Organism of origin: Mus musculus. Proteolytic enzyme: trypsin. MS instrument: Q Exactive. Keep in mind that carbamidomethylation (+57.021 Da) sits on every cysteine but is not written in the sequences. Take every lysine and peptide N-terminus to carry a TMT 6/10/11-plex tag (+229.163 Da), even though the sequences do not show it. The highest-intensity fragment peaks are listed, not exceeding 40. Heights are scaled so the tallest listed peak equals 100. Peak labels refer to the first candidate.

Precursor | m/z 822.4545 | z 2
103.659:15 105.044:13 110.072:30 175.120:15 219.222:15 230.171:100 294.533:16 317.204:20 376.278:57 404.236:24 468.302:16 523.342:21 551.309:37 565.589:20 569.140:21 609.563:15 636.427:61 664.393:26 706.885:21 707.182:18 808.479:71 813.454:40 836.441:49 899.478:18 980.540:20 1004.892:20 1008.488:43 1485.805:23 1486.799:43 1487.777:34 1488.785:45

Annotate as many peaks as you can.
* 376.278 = y1
* 523.342 = y2
* 636.427 = y3
* 808.479 = y5
* 980.540 = y7
* 317.204 = b1
* 404.236 = b2
* 551.309 = b3
* 664.393 = b4
* 836.441 = b6
* 1008.488 = b8
* 813.454 = p-H2O 2+
* 230.171 = cleaved tag

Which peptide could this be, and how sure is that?
SSFIGDGDIFK
Conf.: 99%

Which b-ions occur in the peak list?
b1, b2, b3, b4, b6 and b8.

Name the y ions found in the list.
y1, y2, y3, y5 and y7.

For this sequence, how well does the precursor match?
The theoretical m/z is 822.4559, which gives an error of -1.7 ppm.

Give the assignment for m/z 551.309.
You are looking at b3 at m/z 551.309, which corresponds to the first 3 residues (SSF), charge 1+.